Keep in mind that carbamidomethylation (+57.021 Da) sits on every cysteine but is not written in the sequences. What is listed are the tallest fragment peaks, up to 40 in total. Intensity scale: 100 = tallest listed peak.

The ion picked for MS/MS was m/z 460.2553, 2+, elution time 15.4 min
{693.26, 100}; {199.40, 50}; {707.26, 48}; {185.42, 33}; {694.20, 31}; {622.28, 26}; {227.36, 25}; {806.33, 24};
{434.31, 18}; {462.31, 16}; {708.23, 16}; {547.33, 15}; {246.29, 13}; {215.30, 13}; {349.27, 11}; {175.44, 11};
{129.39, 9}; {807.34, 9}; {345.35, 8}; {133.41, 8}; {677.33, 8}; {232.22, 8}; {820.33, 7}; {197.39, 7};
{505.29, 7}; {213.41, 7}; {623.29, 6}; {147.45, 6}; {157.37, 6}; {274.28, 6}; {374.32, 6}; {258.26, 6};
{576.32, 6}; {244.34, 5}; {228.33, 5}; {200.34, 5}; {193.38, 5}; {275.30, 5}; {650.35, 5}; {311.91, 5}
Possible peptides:
- VICITSAR | 0.95
Calculated monoisotopic mass: 918.4957 Da; Error: +0.4 ppm; Explained intensity: 30%; Cleavages seen: 6 of 7; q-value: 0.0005; Taxon: Drosophila melanogaster; Order taken from the database: T5-S6
Peak identities: 175.44 y1; 246.29 y2; 434.31 y4; 547.33 y5; 274.28 y5++; 707.26 y6; 820.33 y7; 213.41 b2; 185.42 a2; 345.35 a3 or y6-H2O++; 708.23 y6 iso1

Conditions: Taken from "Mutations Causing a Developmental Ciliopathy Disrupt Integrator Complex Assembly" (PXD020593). The study covers Drosophila melanogaster and Homo sapiens. Sample details: strain: S2. Cleaved with trypsin. Instrument of acquisition: Orbitrap Fusion. MS2 resolution: low (0.5 m/z tolerance).